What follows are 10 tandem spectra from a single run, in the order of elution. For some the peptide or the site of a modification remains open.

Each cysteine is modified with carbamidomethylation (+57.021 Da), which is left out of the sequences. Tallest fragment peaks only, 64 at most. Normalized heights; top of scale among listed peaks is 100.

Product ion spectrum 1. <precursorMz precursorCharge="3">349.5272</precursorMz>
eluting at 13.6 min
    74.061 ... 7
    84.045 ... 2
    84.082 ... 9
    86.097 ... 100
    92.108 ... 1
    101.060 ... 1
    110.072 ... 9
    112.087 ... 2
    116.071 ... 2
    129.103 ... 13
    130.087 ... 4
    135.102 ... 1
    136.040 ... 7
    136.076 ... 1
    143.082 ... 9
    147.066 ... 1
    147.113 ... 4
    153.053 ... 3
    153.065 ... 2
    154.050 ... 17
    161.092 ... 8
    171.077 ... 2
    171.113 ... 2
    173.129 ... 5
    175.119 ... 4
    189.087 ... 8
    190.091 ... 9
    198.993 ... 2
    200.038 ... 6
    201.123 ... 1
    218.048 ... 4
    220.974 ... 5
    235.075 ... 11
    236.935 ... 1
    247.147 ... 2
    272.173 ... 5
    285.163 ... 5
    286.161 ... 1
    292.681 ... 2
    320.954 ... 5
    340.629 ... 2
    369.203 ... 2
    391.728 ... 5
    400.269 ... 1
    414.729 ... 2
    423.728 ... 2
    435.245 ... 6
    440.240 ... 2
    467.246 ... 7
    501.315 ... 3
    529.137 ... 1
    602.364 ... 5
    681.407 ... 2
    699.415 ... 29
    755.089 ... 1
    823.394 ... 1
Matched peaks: 175.119 = y1 | 272.173 = y2 | 400.269 = y3 | 501.315 = y4 | 602.364 = y5 | 699.415 = y6 | 423.728 = y7^2 | 467.246 = y8^2 | 201.123 = b2 | 292.681 = y5-H2O^2 | 681.407 = y6-H2O | 391.728 = y7-CH4SO^2 | 414.729 = y7-H2O^2 | 435.245 = y8-CH4SO^2 | 173.129 = a2 | 235.075 = internal SM[Oxidation] | 74.061 = immonium T | 84.082 = immonium K-NH3 | 86.097 = immonium L/I | 112.087 = immonium R-NH3
Peptide: ISM[Oxidation]PTTKPR [99%]
Modified residues: oxidation on M3
Precursor error: +0.7 ppm
Residues whose order the peaks leave open: none

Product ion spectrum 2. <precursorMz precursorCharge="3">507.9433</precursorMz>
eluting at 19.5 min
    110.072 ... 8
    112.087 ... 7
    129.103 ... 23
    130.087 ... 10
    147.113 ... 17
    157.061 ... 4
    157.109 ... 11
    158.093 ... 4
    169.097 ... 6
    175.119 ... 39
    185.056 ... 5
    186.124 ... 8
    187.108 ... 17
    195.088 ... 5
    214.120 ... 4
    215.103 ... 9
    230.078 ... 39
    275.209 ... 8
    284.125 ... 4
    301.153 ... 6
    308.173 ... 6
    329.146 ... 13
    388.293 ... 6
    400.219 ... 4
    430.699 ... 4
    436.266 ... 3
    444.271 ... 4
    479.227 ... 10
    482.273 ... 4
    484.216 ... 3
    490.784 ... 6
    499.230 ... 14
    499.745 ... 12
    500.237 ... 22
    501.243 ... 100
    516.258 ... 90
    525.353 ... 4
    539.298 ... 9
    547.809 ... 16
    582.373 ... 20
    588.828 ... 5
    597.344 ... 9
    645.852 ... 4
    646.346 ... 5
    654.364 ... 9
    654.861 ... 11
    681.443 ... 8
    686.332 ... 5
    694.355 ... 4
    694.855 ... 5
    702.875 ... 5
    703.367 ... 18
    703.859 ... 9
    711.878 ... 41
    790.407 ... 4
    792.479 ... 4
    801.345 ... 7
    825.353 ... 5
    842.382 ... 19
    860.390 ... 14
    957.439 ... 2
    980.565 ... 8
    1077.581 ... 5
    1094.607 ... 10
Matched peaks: 147.113 = y1 | 275.209 = y2 | 388.293 = y3 | 525.353 = y4 | 582.373 = y5 | 681.443 = y6 | 980.565 = y9 | 490.784 = y9^2 | 1094.607 = y10 | 547.809 = y10^2 | 597.344 = y11^2 | 654.364 = y12^2 | 711.878 = y13^2 | 215.103 = b2 | 329.146 = b3 | 129.103 = y1-H2O | 130.087 = y1-NH3 | 792.479 = y7-NH3 | 482.273 = y9-NH3^2 | 1077.581 = y10-NH3 | 539.298 = y10-NH3^2 | 588.828 = y11-NH3^2 | 645.852 = y12-NH3^2 | 703.367 = y13-NH3^2 | 187.108 = a2 | 301.153 = a3 | 308.173 = internal GHL | 436.266 = internal GHLK | 110.072 = immonium H | 654.861 = y12^2 isotope
Peptide: VN[Deamidated]NVNGNQVGHLKK [80%]; VNN[Deamidated]VNGNQVGHLKK [15%]
Too few site-determining ions to place the modification firmly.

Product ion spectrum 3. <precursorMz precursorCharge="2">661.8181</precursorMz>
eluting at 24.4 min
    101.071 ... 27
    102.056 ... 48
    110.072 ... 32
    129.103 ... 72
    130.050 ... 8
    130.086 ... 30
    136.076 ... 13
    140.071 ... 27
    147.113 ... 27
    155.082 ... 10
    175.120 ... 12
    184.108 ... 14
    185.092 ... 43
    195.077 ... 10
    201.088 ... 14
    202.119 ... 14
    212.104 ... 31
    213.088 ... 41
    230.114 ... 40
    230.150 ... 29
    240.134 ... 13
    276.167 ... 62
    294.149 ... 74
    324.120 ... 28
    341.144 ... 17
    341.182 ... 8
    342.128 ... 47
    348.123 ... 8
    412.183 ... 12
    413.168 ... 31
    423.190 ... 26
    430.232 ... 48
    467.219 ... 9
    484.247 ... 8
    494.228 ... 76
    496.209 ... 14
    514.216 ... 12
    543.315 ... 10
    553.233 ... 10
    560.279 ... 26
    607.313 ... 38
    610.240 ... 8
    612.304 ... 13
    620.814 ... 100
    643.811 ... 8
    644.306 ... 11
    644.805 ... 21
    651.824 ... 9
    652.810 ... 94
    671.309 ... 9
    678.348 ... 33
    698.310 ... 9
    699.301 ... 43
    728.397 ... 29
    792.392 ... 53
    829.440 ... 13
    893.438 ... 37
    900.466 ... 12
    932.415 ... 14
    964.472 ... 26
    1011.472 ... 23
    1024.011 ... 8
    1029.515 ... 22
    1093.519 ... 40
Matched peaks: 147.113 = y1 | 294.149 = y2 | 423.190 = y3 | 494.228 = y4 | 607.313 = y5 | 678.348 = y6 | 792.392 = y7 | 893.438 = y8 | 964.472 = y9 | 1093.519 = y10 | 230.114 = b2 | 129.103 = y1-H2O | 130.086 = y1-NH3 | 230.150 = y2-CH4SO | 430.232 = y4-CH4SO | 543.315 = y5-CH4SO | 728.397 = y7-CH4SO | 829.440 = y8-CH4SO | 1029.515 = y10-CH4SO | 212.104 = b2-H2O | 213.088 = b2-NH3 | 341.144 = b3-H2O | 342.128 = b3-NH3 | 412.183 = b4-H2O | 413.168 = b4-NH3 | 514.216 = b5-NH3 | 698.310 = b7-H2O | 699.301 = b7-NH3 | 1011.472 = b10-H2O | 101.071 = a1 | 202.119 = a2 | 652.810 = prec-H2O^2 | 201.088 = internal EA | 348.123 = internal AEM[Oxidation] | 102.056 = immonium E
Peptide: QTEATNAIAEM[Oxidation]K [99%]
Modified residues: oxidation on M11
Precursor error: +2.5 ppm
Residues whose order the peaks leave open: Q1-T2

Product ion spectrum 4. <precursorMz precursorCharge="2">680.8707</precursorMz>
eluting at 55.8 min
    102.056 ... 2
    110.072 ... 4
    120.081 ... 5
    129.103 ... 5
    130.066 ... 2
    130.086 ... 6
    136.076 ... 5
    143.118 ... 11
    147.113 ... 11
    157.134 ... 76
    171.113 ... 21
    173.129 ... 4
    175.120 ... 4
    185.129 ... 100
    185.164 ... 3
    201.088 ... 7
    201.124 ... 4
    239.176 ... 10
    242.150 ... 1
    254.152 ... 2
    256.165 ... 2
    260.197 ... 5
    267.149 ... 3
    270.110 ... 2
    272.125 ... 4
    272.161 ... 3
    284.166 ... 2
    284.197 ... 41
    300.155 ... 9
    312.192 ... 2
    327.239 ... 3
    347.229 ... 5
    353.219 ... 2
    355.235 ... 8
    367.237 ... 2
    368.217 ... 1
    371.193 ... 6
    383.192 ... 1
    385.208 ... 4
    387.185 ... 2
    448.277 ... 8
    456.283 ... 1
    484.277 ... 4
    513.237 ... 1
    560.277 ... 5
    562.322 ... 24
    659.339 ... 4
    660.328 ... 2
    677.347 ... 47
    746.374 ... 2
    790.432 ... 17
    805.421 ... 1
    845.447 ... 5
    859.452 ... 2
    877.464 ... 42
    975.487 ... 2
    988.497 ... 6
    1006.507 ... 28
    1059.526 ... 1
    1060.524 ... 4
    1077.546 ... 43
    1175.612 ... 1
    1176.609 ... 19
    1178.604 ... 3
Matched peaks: 147.113 = y1 | 260.197 = y2 | 347.229 = y3 | 448.277 = y4 | 562.322 = y5 | 677.347 = y6 | 790.432 = y7 | 877.464 = y8 | 1006.507 = y9 | 1077.546 = y10 | 1176.609 = y11 | 185.129 = b2 | 284.197 = b3 | 355.235 = b4 | 484.277 = b5 | 129.103 = y1-H2O | 130.086 = y1-NH3 | 659.339 = y6-H2O | 859.452 = y8-H2O | 988.497 = y9-H2O | 1059.526 = y10-H2O | 1060.524 = y10-NH3 | 157.134 = a2 | 327.239 = a4 | 456.283 = a5 | 143.118 = internal VA-CO | 171.113 = internal VA | 173.129 = internal SL-CO | 201.088 = internal AE | 201.124 = internal SL | 300.155 = internal VAE | 387.185 = internal VAES | 102.056 = immonium E
Peptide: AIVAESLN[Deamidated]NTSIK [98%]
Modified residues: deamidation on N8
Precursor error: +1.7 ppm
Residues whose order the peaks leave open: A1-I2

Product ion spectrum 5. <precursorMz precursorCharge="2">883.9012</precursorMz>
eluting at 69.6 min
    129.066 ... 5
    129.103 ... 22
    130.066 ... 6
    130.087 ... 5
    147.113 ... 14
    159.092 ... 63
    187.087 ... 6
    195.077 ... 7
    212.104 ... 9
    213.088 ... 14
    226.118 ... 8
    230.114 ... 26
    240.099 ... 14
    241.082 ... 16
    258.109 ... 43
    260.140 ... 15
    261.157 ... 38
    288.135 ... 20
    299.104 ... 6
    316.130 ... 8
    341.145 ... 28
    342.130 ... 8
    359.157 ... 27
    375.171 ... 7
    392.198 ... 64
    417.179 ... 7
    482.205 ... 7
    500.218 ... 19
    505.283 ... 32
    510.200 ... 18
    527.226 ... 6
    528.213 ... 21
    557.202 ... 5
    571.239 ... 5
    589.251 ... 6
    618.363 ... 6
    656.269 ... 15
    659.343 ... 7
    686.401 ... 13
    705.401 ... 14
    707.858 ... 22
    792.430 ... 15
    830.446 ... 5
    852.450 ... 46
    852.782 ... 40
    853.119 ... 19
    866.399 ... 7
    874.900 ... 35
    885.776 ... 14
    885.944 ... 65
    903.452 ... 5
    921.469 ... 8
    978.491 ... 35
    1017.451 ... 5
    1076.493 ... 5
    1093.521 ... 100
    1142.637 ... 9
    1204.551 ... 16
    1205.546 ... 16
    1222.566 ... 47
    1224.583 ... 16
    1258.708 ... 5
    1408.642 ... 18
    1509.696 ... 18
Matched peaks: 147.113 = y1 | 261.157 = y2 | 392.198 = y3 | 505.283 = y4 | 618.363 = y5 | 705.401 = y6 | 792.430 = y7 | 921.469 = y8 | 978.491 = y9 | 1093.521 = y10 | 1222.566 = y11 | 1408.642 = y12 | 1509.696 = y13 | 258.109 = b2 | 359.157 = b3 | 129.103 = y1-H2O | 130.087 = y1-NH3 | 375.171 = y3-NH3 | 903.452 = y8-H2O | 1076.493 = y10-NH3 | 1204.551 = y11-H2O | 1205.546 = y11-NH3 | 240.099 = b2-H2O | 241.082 = b2-NH3 | 341.145 = b3-H2O | 342.130 = b3-NH3 | 527.226 = b4-H2O | 528.213 = b4-NH3 | 656.269 = b5-H2O | 230.114 = a2 | 874.900 = prec-H2O^2 | 260.140 = internal TW-CO | 288.135 = internal TW | 316.130 = internal WE | 417.179 = internal ETW | 159.092 = immonium W
Peptide: QETWEN[Deamidated]GESSLIMNK [99%]
Modified residues: deamidation on N6
Precursor error: +2.8 ppm
Residues whose order the peaks leave open: Q1-E2

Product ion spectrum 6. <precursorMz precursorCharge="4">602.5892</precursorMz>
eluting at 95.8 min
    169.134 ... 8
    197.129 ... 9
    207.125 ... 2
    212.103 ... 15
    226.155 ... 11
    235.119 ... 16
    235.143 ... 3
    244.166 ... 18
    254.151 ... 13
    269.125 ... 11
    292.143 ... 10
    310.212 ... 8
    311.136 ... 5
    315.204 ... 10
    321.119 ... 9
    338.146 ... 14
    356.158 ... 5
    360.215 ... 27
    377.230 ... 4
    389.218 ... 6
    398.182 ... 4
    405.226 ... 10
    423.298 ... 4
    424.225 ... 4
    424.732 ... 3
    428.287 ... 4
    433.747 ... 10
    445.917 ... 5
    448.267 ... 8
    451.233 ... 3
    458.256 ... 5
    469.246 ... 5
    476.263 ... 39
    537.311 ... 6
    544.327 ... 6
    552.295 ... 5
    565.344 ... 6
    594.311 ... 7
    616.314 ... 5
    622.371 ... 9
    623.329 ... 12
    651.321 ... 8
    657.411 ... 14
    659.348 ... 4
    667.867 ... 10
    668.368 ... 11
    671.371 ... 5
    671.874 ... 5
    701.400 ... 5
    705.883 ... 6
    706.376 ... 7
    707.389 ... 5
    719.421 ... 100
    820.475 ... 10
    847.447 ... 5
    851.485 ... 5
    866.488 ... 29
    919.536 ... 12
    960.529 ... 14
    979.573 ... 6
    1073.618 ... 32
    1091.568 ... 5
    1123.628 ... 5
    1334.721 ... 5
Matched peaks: 244.166 = y2 | 315.204 = y3 | 428.287 = y4 | 565.344 = y5 | 622.371 = y6 | 719.421 = y7 | 360.215 = y7^2 | 866.488 = y8 | 433.747 = y8^2 | 979.573 = y9 | 1123.628 = y11 | 1334.721 = y13 | 667.867 = y13^2 | 254.151 = b3 | 651.321 = b6 | 847.447 = b8 | 424.225 = b8^2 | 960.529 = b9 | 1073.618 = b10 | 537.311 = b10^2 | 671.371 = b13^2 | 659.348 = y13-NH3^2 | 705.883 = b14-H2O^2 | 706.376 = b14-NH3^2 | 226.155 = a3 | 623.329 = a6 | 169.134 = internal PV-CO | 197.129 = internal PV | 207.125 = internal PH-CO | 212.103 = internal PN | 235.119 = internal PH | 269.125 = internal PNG | 292.143 = internal PGH | 310.212 = internal PVL | 356.158 = internal PNGS | 398.182 = internal YPH | 405.226 = internal PGHL | 423.298 = internal PVLL | 476.263 = internal PGHLA | 544.327 = internal PHPVL | 616.314 = internal PNGSLF | 657.411 = internal PHPVLL | 668.368 = y13^2 isotope | 671.874 = b13^2 isotope
Peptide: GPVYPHPVLLPNGSLFPGHLAPK [99%]
Modified residues: none
Precursor error: +2.7 ppm
Residues whose order the peaks leave open: G1-V3, Y4-H6, P7-V8, P11-N12, P22-K23

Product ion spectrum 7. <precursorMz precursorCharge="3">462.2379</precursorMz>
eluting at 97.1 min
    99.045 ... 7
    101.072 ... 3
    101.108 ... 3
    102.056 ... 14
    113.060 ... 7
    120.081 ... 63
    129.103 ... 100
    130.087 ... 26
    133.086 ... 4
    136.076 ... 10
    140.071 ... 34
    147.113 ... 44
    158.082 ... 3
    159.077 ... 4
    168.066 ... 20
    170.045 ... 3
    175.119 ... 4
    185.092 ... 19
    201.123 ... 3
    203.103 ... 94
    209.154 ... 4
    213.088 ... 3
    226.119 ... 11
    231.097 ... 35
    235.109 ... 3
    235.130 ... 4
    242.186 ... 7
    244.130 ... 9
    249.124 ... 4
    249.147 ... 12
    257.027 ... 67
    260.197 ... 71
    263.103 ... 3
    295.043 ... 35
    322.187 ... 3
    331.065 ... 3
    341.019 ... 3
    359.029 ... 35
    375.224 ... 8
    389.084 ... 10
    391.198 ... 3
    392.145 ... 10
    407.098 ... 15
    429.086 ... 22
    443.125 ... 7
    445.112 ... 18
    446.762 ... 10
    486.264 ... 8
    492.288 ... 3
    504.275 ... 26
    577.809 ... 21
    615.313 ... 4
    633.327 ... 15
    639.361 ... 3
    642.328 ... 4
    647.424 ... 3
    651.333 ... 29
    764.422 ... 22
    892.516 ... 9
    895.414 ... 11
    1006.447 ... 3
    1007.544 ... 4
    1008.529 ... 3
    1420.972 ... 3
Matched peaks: 147.113 = y1 | 260.197 = y2 | 375.224 = y3 | 651.333 = y5 | 764.422 = y6 | 892.516 = y7 | 446.762 = y7^2 | 1007.544 = y8 | 577.809 = y9^2 | 642.328 = y10^2 | 231.097 = b2 | 129.103 = y1-H2O | 130.087 = y1-NH3 | 242.186 = y2-H2O | 633.327 = y5-H2O | 213.088 = b2-H2O | 203.103 = a2 | 235.109 = internal FD-CO | 244.130 = internal DK | 263.103 = internal FD | 391.198 = internal FDK | 392.145 = internal EFD | 101.108 = immonium K | 102.056 = immonium E | 120.081 = immonium F
Peptide: TEFDKLFEDLK [99%]
Modified residues: none
Precursor error: -0.2 ppm
Residues whose order the peaks leave open: F7-E8

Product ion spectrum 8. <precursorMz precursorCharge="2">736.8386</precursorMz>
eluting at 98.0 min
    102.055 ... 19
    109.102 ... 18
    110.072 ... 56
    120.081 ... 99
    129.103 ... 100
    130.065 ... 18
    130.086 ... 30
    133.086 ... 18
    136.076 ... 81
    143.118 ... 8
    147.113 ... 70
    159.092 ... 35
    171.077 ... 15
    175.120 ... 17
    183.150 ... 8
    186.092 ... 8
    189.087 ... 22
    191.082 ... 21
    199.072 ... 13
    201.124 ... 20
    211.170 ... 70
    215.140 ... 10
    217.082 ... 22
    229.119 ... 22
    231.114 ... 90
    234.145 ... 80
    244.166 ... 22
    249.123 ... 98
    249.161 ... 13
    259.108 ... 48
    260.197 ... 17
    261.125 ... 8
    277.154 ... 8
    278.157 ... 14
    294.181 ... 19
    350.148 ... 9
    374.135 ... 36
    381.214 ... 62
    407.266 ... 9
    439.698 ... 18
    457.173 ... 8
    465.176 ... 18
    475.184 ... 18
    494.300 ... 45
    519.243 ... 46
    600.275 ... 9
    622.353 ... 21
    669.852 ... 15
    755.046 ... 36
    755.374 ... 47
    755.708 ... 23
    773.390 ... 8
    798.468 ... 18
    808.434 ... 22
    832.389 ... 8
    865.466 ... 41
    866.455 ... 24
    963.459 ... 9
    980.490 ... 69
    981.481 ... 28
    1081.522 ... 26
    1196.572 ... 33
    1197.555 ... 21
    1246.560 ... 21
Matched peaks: 147.113 = y1 | 234.145 = y2 | 381.214 = y3 | 494.300 = y4 | 622.353 = y5 | 808.434 = y6 | 865.466 = y7 | 980.490 = y8 | 1081.522 = y9 | 1196.572 = y10 | 129.103 = y1-H2O | 130.086 = y1-NH3 | 963.459 = y8-NH3 | 259.108 = b2-H2O | 374.135 = b3-H2O | 475.184 = b4-H2O | 102.055 = a1 | 249.123 = a2 | 189.087 = internal DT-CO | 199.072 = internal DT-H2O | 217.082 = internal DT | 120.081 = immonium F | 159.092 = immonium W
Peptide: EFDTN[Deamidated]GWQLFSK [99%]
Modified residues: deamidation on N5
Precursor error: +0.5 ppm
Residues whose order the peaks leave open: E1-F2

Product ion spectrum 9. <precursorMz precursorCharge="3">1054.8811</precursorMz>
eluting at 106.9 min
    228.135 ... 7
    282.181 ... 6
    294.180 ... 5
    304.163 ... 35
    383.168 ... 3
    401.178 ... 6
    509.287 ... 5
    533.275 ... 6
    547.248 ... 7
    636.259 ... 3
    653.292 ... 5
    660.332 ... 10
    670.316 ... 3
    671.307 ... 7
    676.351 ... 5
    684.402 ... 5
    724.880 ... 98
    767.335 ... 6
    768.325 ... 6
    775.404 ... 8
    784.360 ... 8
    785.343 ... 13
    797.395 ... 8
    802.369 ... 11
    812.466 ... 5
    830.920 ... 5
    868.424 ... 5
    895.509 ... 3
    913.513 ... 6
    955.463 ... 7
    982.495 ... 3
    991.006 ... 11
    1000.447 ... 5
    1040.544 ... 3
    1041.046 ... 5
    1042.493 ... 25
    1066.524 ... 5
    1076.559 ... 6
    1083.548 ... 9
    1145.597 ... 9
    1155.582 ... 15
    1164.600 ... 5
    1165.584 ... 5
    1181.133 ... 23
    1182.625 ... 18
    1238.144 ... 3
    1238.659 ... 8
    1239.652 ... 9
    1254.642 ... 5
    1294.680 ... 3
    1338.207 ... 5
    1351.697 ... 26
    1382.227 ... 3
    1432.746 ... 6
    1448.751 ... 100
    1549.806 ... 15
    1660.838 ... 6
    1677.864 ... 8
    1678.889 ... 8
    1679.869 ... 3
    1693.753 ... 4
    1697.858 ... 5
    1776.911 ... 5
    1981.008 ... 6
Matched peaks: 304.163 = y2 | 547.248 = y4 | 660.332 = y5 | 797.395 = y6 | 868.424 = y7 | 955.463 = y8 | 1042.493 = y9 | 1155.582 = y10 | 1254.642 = y11 | 1351.697 = y12 | 676.351 = y12^2 | 1448.751 = y13 | 724.880 = y13^2 | 1549.806 = y14 | 775.404 = y14^2 | 1677.864 = y15 | 1776.911 = y16 | 1981.008 = y18 | 991.006 = y18^2 | 1040.544 = y19^2 | 1181.133 = y22^2 | 1238.144 = y23^2 | 1294.680 = y24^2 | 1338.207 = y25^2 | 401.178 = b5 | 802.369 = b9 | 1083.548 = b12 | 1182.625 = b13 | 1239.652 = b14 | 1660.838 = y15-NH3 | 830.920 = y15-NH3^2 | 982.495 = y18-NH3^2 | 383.168 = b5-H2O | 670.316 = b8-H2O | 671.307 = b8-NH3 | 784.360 = b9-H2O | 785.343 = b9-NH3 | 1066.524 = b12-NH3 | 1164.600 = b13-H2O | 1165.584 = b13-NH3 | 1697.858 = b18-NH3 | 228.135 = internal LN | 282.181 = internal PLA | 294.180 = internal PPV | 1041.046 = y19^2 isotope
Peptide: GAGNTSSLNPLAVGFVQTPPVISSAHIQDER [99%]
Modified residues: none
Precursor error: +3.5 ppm
Residues whose order the peaks leave open: G1-T5, P10-A12, Q28-D29, E30-R31

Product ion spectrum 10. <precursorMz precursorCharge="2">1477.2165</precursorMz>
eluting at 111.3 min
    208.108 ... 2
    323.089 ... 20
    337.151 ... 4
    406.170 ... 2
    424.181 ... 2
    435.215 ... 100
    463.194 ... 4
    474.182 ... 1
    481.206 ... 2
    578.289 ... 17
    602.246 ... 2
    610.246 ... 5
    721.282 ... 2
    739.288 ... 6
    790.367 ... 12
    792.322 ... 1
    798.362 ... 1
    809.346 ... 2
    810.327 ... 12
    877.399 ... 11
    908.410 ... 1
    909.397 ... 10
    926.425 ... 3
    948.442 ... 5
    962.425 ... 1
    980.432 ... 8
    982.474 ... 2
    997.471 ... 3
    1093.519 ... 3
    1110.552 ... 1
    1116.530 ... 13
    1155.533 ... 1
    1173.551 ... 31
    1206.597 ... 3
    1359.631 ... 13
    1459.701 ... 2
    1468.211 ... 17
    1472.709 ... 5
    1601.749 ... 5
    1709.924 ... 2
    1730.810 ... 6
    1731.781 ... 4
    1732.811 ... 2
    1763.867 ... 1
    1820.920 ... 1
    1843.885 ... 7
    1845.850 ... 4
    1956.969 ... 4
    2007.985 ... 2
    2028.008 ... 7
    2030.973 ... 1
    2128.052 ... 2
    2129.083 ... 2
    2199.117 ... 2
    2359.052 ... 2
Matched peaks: 578.289 = y6 | 790.367 = y8 | 877.399 = y9 | 948.442 = y10 | 1116.530 = y12 | 1173.551 = y13 | 1359.631 = y14 | 1472.709 = y15 | 1601.749 = y16 | 1730.810 = y17 | 1843.885 = y18 | 1956.969 = y19 | 2028.008 = y20 | 926.425 = b9 | 997.471 = b10 | 1110.552 = b11 | 1155.533 = y13-H2O | 208.108 = b2-H2O | 337.151 = b3-NH3 | 424.181 = b4-NH3 | 481.206 = b5-NH3 | 610.246 = b6-NH3 | 739.288 = b7-NH3 | 809.346 = b8-H2O | 810.327 = b8-NH3 | 908.410 = b9-H2O | 909.397 = b9-NH3 | 980.432 = b10-NH3 | 1093.519 = b11-NH3 | 1206.597 = b12-NH3 | 1763.867 = b16-NH3 | 1468.211 = prec-H2O^2
Peptide: QPQSGEEAVALLEELWGPAASPDGSSATR [90%]
Modified residues: none
Precursor error: +2.8 ppm
Residues whose order the peaks leave open: Q1-V9, P18-A19, P22-D23, G24-R29

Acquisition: The sample was obtained from Homo sapiens. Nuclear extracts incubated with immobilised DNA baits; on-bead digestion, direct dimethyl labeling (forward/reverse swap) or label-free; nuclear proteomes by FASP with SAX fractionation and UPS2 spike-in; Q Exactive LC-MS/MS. Sample details: treatment: SP1 motif DNA; method: label-free. Peptides were produced with trypsin as the protease. Fragmentation = HCD.